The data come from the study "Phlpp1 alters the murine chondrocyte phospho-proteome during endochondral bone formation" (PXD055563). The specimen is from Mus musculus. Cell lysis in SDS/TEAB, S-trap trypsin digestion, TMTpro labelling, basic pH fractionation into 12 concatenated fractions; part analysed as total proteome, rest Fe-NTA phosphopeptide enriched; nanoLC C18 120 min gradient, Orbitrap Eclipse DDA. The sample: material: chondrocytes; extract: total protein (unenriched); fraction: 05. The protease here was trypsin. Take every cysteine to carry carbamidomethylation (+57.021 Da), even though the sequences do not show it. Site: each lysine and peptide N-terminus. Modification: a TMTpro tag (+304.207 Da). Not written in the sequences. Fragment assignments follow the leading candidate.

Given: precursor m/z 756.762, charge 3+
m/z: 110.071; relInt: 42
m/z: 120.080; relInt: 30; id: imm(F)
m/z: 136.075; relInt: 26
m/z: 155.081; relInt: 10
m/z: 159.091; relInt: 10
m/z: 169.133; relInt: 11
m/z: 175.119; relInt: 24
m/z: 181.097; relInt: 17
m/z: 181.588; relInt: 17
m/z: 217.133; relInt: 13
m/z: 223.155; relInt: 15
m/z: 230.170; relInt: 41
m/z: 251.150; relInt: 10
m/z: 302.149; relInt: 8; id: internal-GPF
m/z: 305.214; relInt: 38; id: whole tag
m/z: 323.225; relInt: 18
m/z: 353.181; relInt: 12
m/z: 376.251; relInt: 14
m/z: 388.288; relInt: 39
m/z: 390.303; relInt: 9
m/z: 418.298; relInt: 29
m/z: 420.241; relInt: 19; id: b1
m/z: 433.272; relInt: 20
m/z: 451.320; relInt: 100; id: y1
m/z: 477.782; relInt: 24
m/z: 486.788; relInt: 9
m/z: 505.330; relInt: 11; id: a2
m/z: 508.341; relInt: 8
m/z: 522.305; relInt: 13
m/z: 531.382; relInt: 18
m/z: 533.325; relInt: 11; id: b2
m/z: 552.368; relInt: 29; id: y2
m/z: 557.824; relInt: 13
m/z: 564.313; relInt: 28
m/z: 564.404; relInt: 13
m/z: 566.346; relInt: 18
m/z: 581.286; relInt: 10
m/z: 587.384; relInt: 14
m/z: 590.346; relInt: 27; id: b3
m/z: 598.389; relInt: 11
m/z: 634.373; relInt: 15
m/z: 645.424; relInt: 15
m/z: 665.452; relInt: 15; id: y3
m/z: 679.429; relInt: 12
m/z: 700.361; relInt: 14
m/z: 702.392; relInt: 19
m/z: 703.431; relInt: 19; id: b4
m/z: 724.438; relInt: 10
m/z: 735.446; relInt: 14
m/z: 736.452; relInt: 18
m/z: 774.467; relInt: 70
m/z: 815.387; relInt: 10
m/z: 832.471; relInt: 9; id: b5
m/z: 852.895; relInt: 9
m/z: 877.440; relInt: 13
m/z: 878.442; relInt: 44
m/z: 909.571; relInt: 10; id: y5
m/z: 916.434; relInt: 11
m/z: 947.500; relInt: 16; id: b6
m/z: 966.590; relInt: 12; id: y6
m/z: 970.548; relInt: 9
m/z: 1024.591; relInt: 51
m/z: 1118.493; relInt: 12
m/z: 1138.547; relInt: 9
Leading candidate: DLGLEDNQLGPFLTK [0.99]
Modified residues: only the fixed ones
Chemical formula: C90[13C]14H168N20[15N]4O31
Share of listed intensity explained: 28%
Protein match: Transcription termination factor 3, mitochondrial (Mterf3, Q8R3J4)
Organism: Mus musculus
Neutral mass: 2267.264 Da
Probably co-isolated: SLEEDICSDTSFMFQR, 3+, precursor 757.02. Ions: y1 (175.12), y4 (581.29), b3 (634.37), y6 (815.39), b5 (878.44), y7 (916.43), y9 (1118.49)